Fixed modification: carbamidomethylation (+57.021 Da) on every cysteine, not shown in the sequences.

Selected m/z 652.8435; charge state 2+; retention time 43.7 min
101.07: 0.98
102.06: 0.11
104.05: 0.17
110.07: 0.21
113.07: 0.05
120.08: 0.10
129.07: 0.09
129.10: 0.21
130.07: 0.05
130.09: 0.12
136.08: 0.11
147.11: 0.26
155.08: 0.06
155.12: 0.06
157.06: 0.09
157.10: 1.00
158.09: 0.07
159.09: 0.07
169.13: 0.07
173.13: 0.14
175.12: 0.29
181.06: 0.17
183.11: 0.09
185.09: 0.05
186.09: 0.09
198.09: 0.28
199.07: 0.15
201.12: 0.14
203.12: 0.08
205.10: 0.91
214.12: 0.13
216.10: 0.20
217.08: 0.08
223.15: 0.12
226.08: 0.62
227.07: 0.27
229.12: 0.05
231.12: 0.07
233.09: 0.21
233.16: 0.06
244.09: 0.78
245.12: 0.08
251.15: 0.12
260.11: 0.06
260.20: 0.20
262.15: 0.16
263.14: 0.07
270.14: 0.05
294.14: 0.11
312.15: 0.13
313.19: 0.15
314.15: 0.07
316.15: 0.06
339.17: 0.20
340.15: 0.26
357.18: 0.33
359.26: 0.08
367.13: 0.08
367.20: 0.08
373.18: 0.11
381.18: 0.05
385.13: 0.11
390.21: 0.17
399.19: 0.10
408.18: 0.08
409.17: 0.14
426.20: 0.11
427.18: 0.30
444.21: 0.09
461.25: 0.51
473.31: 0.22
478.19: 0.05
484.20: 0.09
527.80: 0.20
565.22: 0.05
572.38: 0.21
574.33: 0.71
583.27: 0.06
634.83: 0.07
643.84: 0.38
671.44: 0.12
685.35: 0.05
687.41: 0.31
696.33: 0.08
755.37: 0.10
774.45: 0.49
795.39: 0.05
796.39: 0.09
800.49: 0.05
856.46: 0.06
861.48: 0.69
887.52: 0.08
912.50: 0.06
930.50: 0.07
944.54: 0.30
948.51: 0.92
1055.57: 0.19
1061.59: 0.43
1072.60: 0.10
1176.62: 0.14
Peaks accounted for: 101.07 = a1; 158.09 = y1-17; 173.13 = internal LS-28; 175.12 = y1; 183.11 = internal LS-18; 201.12 = internal LS; 216.10 = a2; 226.08 = b2-18; 227.07 = b2-17; 229.12 = internal DL; 244.09 = b2; 245.12 = y2-17; 262.15 = y2; 313.19 = internal LAQ; 316.15 = internal DLS; 339.17 = b3-18; 340.15 = b3-17; 357.18 = b3; 390.21 = y3; 426.20 = b4-18; 427.18 = b4-17; 461.25 = y4; 574.33 = y5; 643.84 = prec-18^2; 687.41 = y6; 774.45 = y7; 861.48 = y8; 930.50 = y9-18; 948.51 = y9; 1061.59 = y10; 1176.62 = y11
Peptide matches:
1) QDLSSSILAQSR, confident, 99%
Molecular formula: C53H93N17O21
Precursor mass error: -0.6 ppm
Matched intensity: 52%
Protein: Perilipin-3 (PLIN3, O60664)
Species: Homo sapiens
Measured neutral mass: 1303.672 Da

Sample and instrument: The biological source of the sample is Homo sapiens. The sample: clinical group: rheumatoid arthritis; material: CD14+ monocytes; treatment: tocilizumab; time: 4 months; method: LC-MS/MS Q Exactive. Fragmentation type: HCD.